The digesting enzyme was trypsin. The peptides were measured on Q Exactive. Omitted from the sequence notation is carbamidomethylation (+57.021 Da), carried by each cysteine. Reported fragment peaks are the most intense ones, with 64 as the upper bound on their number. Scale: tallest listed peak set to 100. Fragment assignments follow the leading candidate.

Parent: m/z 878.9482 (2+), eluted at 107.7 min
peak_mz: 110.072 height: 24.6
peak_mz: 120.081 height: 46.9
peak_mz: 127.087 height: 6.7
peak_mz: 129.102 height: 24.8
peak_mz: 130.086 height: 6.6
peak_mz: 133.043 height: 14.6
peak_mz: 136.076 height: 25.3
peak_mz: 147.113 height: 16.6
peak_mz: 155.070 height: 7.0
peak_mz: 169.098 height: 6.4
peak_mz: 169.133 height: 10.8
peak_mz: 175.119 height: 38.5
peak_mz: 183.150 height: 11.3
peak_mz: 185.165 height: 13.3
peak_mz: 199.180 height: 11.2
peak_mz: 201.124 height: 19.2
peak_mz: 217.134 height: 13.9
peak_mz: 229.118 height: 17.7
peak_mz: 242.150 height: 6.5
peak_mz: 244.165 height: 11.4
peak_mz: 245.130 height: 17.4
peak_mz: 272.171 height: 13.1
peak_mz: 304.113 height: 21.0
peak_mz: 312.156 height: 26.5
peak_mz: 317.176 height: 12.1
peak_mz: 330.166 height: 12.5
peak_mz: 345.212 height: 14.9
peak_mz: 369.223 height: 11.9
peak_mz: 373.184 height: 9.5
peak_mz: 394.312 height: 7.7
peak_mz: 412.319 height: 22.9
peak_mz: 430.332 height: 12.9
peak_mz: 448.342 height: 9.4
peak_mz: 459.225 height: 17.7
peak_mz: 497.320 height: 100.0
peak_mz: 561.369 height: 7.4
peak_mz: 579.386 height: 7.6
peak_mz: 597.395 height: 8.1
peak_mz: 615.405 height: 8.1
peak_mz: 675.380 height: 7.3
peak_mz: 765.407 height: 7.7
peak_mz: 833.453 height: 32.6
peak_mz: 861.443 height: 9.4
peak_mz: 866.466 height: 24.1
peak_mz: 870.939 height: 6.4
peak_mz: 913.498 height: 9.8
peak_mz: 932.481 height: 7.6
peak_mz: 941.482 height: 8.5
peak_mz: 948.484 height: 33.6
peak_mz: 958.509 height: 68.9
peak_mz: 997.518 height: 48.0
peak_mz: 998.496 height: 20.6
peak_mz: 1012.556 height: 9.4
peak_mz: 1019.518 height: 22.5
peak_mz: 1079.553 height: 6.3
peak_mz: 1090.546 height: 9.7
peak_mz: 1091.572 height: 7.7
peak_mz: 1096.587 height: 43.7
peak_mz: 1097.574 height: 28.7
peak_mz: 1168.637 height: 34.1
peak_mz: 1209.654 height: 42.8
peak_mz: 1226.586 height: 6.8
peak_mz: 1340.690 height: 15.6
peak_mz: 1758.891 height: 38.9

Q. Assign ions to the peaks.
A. 136.08: immonium Y; 175.12: y1; 304.11: b3; 866.47: y7; 997.52: y8; 1079.55: y9-NH3; 1096.59: y9; 1209.65: y10; 1340.69: y11

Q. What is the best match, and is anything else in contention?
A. TSDLMLVMSNLYTLR
Reliability: probable
Close rivals: none

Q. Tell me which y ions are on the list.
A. y1, y7, y8, y9, y10 and y11.

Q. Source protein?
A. UTP--glucose-1-phosphate uridylyltransferase (412069, A0A7M7GWK7), residues 402 to 416.

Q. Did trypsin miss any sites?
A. Count: 0.

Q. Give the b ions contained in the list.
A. b3.